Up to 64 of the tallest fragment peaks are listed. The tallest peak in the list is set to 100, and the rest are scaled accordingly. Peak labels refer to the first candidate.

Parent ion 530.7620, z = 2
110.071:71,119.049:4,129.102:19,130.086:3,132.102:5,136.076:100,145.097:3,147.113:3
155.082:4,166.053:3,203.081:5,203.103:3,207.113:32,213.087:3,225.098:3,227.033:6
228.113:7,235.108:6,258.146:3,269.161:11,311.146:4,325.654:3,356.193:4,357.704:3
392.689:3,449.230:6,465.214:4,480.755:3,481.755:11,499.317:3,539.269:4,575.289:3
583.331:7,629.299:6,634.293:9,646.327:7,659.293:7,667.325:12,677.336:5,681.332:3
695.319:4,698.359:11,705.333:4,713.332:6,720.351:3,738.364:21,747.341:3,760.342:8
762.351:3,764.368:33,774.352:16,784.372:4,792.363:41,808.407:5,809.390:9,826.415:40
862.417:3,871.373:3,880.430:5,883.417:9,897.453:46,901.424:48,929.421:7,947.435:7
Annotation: 136.076 immonium Y | 110.071 immonium H | 901.424 a8 | 897.453 y8 | 792.363 b7 | 826.415 y7 | 764.368 a7 | 207.113 a2 | 774.352 b7-H2O | 698.359 y6 | 269.161 y2 | 809.390 y7-NH3 | 634.293 b5 | 583.331 y5 | 929.421 b8 | 449.230 y8++ | 235.108 b2 | 677.336 a6 | 808.407 y7-H2O | 880.430 y8-NH3 | 132.102 y1 | 705.333 b6 | 465.214 b8++ | 356.193 y3 | 225.098 internal-SH | 681.332 y6-NH3
Ranked matches:
* YAQDRASHL	99%
Modifications: none | Intensity explained: 72% | Bonds covered: 8 of 8 | Protein match: Pleckstrin homology domain-containing family A member 7 (PLEKHA7, Q6IQ23) | Location: 497-505 | Species: Homo sapiens | Neutral mass: 1059.509 Da | Residues the ladder does not order: none

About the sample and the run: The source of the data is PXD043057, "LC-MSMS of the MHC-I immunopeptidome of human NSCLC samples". The sample comes from Homo sapiens. Sample details: material: lung tumor tissue; clinical group: non-small cell lung carcinoma; extract: MHC class I immunoprecipitation (W6/32), eluted peptides. No protease step here; the peptides were measured undigested. Run on orbitrap.